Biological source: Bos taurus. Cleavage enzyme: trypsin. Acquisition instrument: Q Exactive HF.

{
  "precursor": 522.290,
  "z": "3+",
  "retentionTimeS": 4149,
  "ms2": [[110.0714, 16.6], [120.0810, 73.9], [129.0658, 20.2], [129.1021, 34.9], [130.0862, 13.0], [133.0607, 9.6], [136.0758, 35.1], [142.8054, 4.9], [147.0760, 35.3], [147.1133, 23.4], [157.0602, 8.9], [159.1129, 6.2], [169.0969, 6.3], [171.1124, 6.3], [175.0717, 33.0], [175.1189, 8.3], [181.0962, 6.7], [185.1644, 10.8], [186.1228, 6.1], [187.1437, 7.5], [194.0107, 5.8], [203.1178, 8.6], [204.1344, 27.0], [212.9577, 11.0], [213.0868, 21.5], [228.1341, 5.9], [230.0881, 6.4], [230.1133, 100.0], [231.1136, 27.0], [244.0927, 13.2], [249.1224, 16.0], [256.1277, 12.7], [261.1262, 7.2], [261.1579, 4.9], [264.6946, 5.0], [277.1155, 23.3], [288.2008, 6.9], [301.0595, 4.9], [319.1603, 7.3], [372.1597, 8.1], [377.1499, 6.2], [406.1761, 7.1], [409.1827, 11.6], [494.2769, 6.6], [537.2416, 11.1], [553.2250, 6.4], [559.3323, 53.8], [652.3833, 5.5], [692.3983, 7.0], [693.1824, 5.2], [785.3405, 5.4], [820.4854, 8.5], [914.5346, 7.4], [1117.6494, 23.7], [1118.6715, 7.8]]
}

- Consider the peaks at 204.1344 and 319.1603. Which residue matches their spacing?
  Difference 115.0259, in line with aspartate (D) (residue mass 115.0269).

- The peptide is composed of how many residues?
  Peptide length = 15 residues.

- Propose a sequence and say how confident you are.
  SSSSVPTVKLFIDGK, probability 0.99

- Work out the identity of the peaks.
  imm. F 120.0810, y1-H2O 129.1021, y1-NH3 130.0862, a2 147.0760, y1 147.1133, b2-H2O 157.0602, b2 175.0717, y2-H2O 186.1228, y2 204.1344, b3-H2O 244.0927, y3 319.1603, y10^2+ 559.3323, y12^2+ 652.3833, y6 692.3983, y7 820.4854, y10 1117.6494

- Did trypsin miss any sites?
  The peptide has 1, after K9.

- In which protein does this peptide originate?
  Methylmalonate-semialdehyde/malonate-semialdehyde dehydrogenase [acylating], mitochondrial (ALDH6A1, Q07536), residues 35 to 49.